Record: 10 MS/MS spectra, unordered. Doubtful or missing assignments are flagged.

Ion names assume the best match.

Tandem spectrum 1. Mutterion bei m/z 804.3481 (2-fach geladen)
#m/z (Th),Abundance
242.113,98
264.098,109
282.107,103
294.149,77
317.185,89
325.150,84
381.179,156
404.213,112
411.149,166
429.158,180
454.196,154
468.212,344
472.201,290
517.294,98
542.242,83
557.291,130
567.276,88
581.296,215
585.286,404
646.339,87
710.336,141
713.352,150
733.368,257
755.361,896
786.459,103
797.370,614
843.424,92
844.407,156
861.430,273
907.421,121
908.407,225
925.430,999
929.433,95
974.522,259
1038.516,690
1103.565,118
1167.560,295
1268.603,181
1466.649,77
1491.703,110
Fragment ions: none made
Best match: unknown

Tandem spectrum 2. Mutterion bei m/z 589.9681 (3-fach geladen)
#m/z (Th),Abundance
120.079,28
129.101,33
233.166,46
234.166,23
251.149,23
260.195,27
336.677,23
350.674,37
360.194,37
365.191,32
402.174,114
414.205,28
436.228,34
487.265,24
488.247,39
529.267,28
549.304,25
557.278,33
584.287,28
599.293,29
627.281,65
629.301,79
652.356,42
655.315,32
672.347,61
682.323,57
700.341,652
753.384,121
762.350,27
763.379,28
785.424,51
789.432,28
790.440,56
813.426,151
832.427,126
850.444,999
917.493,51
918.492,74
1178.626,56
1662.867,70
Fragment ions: none made
Best match: not identified

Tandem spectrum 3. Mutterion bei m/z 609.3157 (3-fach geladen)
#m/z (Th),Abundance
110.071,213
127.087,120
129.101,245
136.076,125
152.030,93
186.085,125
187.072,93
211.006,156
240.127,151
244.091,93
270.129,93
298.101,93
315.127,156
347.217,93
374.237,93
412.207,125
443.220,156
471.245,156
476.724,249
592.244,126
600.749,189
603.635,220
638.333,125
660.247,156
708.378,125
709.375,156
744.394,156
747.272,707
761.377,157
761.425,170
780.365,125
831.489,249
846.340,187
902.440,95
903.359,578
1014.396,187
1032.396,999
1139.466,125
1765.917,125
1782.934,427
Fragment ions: none made
Best match: not identified

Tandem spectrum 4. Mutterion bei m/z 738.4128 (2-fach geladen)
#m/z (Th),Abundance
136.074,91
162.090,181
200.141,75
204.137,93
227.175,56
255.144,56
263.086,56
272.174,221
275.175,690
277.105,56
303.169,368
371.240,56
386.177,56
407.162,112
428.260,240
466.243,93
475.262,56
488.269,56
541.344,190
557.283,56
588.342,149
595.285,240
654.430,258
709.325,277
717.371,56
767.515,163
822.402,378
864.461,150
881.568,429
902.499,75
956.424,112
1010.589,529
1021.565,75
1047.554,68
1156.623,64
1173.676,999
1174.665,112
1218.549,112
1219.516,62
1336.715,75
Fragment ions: none made
Best match: none found

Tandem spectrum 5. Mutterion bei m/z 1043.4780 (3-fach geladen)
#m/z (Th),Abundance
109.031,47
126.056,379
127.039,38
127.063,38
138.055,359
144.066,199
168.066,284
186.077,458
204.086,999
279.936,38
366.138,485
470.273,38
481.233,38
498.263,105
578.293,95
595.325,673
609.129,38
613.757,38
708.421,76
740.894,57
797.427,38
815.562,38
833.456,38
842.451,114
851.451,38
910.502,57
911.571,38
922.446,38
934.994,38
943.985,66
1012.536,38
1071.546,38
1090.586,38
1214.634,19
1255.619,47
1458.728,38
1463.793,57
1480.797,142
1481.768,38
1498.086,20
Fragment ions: none made
Best match: unassigned

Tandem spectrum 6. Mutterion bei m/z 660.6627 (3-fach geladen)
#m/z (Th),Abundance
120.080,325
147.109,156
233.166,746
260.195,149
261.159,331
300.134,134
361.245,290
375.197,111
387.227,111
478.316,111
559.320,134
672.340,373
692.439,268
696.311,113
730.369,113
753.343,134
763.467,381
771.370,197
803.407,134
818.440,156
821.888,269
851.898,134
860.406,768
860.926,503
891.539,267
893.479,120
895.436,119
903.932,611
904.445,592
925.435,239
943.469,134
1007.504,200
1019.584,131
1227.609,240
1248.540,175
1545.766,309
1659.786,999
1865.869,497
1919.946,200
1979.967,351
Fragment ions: none made
Best match: none found

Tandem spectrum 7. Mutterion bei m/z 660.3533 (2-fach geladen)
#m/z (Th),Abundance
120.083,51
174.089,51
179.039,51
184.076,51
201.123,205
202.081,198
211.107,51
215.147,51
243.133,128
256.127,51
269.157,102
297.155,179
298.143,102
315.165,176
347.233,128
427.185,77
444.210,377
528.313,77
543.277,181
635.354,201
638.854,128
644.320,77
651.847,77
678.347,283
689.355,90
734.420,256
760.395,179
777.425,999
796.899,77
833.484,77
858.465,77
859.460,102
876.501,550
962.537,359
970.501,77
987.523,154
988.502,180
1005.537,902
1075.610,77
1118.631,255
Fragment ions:
- 777.425: y(6)
- 1005.537: y(8) +DL
- 201.123: b(2) +SL
- 315.165: b(3) +N
- 543.277: b(5) +DL
- 760.395: y(6)-NH3
- 987.523: y(8)-H2O
- 988.502: y(8)-NH3
- 297.155: b(3)-H2O
- 298.143: b(3)-NH3
Best match: SLNDLVKEM(+15.99)VR
Est. probability: 0.50
Other possibilities: none found

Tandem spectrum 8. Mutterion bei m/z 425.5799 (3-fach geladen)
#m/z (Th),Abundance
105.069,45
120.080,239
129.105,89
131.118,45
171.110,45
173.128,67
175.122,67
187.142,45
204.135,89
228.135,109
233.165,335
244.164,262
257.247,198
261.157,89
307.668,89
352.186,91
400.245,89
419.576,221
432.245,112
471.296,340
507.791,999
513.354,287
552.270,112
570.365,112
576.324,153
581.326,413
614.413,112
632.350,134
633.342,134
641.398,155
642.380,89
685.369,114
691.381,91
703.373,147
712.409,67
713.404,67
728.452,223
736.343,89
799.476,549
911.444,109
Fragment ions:
- 175.122: y(1) +R
- 513.354: y(4) +PLK
- 728.452: y(6) +NT
- 799.476: y(7) +A
- 400.245: y(7) 2+
- 507.791: y(9) 2+ +SQ
- 581.326: y(10) 2+ +F
- 233.165: a(2)
- 419.576: prec-H2O 3+
- 120.080: imm(F)
Best match: IFSQANTPLKR
Est. probability: 0.90
Other possibilities: none found
Mods: none
Mass error: +2.8 ppm
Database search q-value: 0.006

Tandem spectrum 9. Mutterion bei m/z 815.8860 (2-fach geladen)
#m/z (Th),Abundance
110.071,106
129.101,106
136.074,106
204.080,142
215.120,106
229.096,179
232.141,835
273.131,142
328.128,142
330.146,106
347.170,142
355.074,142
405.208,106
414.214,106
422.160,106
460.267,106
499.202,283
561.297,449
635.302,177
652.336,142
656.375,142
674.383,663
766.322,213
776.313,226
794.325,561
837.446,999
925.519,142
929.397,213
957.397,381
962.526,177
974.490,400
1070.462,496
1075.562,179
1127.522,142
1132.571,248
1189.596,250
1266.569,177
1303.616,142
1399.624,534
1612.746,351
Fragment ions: none made
Best match: no reliable match

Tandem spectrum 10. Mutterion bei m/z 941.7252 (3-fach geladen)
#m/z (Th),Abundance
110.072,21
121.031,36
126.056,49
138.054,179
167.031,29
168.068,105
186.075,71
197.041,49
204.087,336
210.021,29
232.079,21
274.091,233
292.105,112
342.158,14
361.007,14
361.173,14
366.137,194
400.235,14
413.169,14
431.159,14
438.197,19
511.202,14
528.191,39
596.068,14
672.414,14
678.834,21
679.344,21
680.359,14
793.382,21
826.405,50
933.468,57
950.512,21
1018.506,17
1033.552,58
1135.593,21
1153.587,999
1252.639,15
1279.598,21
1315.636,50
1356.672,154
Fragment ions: none made
Best match: unknown

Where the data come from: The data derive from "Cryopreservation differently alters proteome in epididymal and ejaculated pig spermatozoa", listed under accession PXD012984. Sample organism: Sus scrofa domesticus. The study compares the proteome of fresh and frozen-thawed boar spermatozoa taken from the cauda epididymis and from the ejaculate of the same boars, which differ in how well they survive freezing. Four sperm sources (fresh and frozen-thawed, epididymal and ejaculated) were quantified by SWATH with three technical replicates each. Recorded for this sample: material: spermatozoa. Digestion was done with trypsin. For these measurements the instrument was TripleTOF 5600.